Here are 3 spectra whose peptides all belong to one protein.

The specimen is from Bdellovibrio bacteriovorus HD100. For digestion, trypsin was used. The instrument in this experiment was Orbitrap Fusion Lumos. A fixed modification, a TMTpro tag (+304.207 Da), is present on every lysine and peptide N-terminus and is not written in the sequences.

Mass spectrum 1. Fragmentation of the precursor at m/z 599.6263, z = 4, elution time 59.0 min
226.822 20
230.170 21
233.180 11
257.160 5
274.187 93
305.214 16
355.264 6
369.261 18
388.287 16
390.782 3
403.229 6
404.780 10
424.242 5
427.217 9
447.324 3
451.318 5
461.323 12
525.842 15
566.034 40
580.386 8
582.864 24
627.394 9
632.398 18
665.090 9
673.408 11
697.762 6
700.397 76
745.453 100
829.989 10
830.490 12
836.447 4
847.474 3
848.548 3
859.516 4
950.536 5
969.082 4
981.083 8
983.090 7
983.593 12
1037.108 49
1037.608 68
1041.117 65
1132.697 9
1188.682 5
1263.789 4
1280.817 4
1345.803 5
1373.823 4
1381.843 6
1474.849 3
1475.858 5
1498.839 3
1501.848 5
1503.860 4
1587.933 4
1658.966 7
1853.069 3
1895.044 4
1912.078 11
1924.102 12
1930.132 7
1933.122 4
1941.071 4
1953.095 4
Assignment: KALENVKPSIEVR, 99%
Interpreted peaks:
- y2, 274.19
- y3, 403.23
- y6, 700.40
- y7, 1132.70
- y9, 1345.80
- y9++, 673.41
- y10, 1474.85
- y11, 1587.93
- y12, 1658.97
- y12++, 829.99
- b1++, 369.26
- b2++, 404.78
- b3++, 461.32
- b4++, 525.84
- b5++, 582.86
- b6, 1263.79
- b6++, 632.40
- b7++, 848.55
- b7+++, 566.03
- b9+++, 627.39
- b10+++, 665.09
- y2-NH3, 257.16
- int. PSIE, 427.22
- intact tag, 305.21
- y12++ 13C, 830.49
- y10 13C, 1475.86

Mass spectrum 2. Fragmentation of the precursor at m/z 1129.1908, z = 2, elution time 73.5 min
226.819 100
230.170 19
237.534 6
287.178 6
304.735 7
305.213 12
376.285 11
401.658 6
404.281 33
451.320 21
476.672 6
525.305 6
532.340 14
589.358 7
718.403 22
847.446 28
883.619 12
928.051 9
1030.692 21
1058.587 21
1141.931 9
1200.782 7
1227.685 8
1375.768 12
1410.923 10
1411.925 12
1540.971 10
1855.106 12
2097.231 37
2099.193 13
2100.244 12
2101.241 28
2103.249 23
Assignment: VQGEEPLAVFKK, 99%
Interpreted peaks:
- y1, 451.32
- y2, 883.62
- y3, 1030.69
- y5, 1200.78
- y7, 1410.92
- b1, 404.28
- b2, 532.34
- b3, 589.36
- b4, 718.40
- b5, 847.45
- b9, 1227.69
- a1, 376.29
- intact tag, 305.21
- y7 13C, 1411.93

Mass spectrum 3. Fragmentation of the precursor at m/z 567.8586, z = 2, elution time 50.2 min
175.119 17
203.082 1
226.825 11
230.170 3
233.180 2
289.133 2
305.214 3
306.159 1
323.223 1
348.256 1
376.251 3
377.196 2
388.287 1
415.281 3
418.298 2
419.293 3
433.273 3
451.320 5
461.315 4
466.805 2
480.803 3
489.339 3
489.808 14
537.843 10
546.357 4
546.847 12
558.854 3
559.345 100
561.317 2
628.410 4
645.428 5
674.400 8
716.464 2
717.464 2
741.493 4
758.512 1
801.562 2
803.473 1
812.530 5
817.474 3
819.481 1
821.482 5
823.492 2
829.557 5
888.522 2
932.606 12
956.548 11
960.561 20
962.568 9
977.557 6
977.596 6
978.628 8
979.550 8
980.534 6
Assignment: RLALAMR, 99%
Interpreted peaks:
- y1, 175.12
- y2, 306.16
- y3, 377.20
- y5, 561.32
- y6, 674.40
- b1, 461.32
- b4, 758.51
- b5, 829.56
- b5++, 415.28
- b6++, 480.80
- y2-NH3, 289.13
- b3-NH3, 628.41
- b4-NH3, 741.49
- b5-NH3, 812.53
- a5, 801.56
- p-H2O++, 558.85
- p-NH3++, 559.35
- intact tag, 305.21

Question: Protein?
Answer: Small ribosomal subunit protein uS7 (rpsG, Q6MJ12).

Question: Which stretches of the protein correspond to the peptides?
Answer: VQGEEPLAVFKK (54-65), KALENVKPSIEVR (65-77), RLALAMR (97-103).

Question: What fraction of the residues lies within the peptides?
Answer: A total of 31 of 157 residues (20%).